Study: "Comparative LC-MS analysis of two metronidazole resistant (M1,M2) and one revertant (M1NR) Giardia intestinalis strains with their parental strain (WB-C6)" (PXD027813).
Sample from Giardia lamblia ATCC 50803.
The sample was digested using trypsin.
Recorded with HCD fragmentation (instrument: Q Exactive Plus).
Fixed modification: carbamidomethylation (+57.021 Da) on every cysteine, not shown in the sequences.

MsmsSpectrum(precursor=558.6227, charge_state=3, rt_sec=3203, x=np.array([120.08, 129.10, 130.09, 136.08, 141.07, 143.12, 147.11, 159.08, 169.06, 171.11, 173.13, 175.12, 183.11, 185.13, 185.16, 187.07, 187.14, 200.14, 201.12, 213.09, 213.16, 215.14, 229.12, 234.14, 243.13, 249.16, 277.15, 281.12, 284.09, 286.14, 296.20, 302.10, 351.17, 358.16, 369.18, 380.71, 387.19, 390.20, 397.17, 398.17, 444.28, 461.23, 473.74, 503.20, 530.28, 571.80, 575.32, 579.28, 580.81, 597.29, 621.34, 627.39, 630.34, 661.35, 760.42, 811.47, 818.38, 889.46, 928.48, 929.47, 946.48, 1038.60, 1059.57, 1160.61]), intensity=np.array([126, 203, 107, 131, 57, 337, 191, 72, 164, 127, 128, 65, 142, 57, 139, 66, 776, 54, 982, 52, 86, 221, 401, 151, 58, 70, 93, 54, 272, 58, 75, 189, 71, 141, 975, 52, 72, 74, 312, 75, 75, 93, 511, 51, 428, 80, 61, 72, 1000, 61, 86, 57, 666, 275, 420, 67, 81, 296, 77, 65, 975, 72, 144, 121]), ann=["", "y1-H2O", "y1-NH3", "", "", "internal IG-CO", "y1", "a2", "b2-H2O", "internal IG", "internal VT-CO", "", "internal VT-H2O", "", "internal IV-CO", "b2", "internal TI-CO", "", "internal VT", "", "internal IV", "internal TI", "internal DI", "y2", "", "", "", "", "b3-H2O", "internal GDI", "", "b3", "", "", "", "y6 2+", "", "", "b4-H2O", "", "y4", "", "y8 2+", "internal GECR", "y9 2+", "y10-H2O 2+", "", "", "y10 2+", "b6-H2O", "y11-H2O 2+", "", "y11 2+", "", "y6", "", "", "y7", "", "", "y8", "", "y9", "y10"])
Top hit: EGDIVTIGECRPLSK
Confidence: 0.99
Other contenders: n/a
Formula: C70H120N20O25S
Calculated monoisotopic mass: 1672.8454 Da
Error: +0.5 ppm
Explained intensity: 76%
Protein match: Ribosomal protein S11 (GL50803_0014827, A8BVU0)
Protein positions: 117-131